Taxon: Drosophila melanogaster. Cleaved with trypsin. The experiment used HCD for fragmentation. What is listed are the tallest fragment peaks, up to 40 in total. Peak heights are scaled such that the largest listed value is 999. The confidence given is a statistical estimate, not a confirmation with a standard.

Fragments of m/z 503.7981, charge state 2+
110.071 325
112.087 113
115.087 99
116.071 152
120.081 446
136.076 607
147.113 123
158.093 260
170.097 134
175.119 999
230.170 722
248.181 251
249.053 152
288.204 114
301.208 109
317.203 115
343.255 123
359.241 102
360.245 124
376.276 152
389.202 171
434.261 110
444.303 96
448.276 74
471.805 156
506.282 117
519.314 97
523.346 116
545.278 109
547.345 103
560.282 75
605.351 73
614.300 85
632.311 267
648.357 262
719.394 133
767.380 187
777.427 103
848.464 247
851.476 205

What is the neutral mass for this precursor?
M = (m/z − 1.00728) × 2 = 1005.582 Da.

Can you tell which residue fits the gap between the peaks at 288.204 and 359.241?
The observed gap, 71.037, agrees with the residue mass of alanine (A), 71.037.

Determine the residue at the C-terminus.
Arginine, symbol R.

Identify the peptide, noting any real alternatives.
(tmt)-AFAEAIR - 99%

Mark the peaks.
y1 175.12
y2 288.20
y3 359.24
b1 301.21
b2 448.28
b3 519.31
b4 648.36
b5 719.39
y1-NH3 158.09
imm R-NH3 112.09
imm F 120.08
intact tag 230.17

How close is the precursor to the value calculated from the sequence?
Against the calculated m/z of 503.7978, the error is +0.6 ppm.

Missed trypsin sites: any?
None present.

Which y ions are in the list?
y1, y2 and y3.